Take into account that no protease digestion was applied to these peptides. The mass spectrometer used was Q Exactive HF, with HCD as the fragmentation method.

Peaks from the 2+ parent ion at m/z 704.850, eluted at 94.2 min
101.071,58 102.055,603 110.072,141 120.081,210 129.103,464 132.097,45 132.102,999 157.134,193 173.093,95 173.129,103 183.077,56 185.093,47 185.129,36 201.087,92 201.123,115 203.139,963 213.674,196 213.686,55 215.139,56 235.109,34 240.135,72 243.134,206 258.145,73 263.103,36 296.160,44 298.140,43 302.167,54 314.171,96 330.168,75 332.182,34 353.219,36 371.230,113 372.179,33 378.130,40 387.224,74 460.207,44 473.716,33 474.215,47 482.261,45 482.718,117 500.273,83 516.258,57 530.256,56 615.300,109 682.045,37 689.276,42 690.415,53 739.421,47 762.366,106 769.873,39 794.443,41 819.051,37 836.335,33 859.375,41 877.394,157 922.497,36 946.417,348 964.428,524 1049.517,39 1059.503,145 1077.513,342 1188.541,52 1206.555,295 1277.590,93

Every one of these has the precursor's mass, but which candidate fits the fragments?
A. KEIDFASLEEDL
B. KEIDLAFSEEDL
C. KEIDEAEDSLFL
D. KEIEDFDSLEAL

D fits best.

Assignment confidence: 0.99
Fragment matches: 102.06: E immonium | 120.08: F immonium | 132.10: y1 | 173.09: int EA-CO | 173.13: int SL-CO | 183.08: int EA-H2O | 185.13: y2-H2O | 201.09: int EA | 201.12: int SL | 203.14: y2 | 215.14: int EI-CO | 235.11: int DF-CO | 240.14: b2-H2O | 243.13: int EI | 258.15: b2 | 263.10: int DF | 314.17: y3-H2O | 330.17: int SLE | 332.18: y3 | 353.22: b3-H2O | 371.23: b3 | 372.18: int EIE | 378.13: int DFD | 473.72: b8-H2O++ | 482.26: b4-H2O | 482.72: b8++ | 500.27: b4 | 530.26: b9-H2O++ | 615.30: b5 | 762.37: b6 | 877.39: b7 | 946.42: b8-H2O | 964.43: b8 | 1049.52: a9 | 1059.50: b9-H2O | 1077.51: b9 | 1188.54: b10-H2O | 1206.56: b10 | 1277.59: b11